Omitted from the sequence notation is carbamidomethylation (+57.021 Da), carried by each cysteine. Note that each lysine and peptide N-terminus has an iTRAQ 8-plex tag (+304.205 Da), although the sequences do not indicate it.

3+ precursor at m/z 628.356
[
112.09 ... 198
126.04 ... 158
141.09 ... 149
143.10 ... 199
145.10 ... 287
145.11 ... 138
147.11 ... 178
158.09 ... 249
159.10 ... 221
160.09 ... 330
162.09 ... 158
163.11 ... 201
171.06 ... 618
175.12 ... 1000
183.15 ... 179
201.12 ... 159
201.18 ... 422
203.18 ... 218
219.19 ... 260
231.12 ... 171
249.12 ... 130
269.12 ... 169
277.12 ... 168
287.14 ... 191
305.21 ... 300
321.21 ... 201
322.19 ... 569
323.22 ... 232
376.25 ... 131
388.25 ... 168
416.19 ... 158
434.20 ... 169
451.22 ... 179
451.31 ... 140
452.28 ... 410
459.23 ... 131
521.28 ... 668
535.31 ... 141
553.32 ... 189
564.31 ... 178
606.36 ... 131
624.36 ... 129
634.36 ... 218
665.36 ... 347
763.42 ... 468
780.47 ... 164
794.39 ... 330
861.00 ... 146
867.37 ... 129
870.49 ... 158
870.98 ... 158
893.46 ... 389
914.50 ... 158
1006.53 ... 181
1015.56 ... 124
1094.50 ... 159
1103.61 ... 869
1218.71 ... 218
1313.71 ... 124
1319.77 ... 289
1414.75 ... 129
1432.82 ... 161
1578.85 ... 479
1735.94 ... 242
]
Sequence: FTARPLVETIFER
Probability: 0.99
Modified residues: only the fixed ones
Calculated mass: 1882.0619 Da
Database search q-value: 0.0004
Precursor neutral mass: 1882.046 Da
Residues whose order the peaks leave open: P5-L6, F11-E12
Annotation: y1+ 175.12; y3+ 451.22; y4+ 564.31; y5+ 665.36; y6+ 794.39; y7+ 893.46; y9+ 1103.61; b1+ 452.28; b2+ 553.32; b3+ 624.36; b4+ 780.47; b8+ 1218.71; b9+ 1319.77; b10+ 1432.82; y1-NH3+ 158.09; y2-NH3+ 287.14; y3-NH3+ 434.20; y11-NH3+ 1313.71; y12-NH3+ 1414.75; b3-H2O+ 606.36; intact tag 305.21

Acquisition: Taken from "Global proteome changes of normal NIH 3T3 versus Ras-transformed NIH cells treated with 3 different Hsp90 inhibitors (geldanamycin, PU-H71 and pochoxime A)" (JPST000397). Taxonomy: Mus musculus. Experimental condition: material: cultured fibroblast cells; time: 24 h treatment; medium: DMEM with 10% fetal bovine serum; mixed in run: normal NIH-3T3 and Ras-transformed NIH-3T3 cells treated with vehicle (DMSO), geldanamycin, PU-H71 or pochoxime A. Enzyme: trypsin. The mass spectrometer was TripleTOF 5600.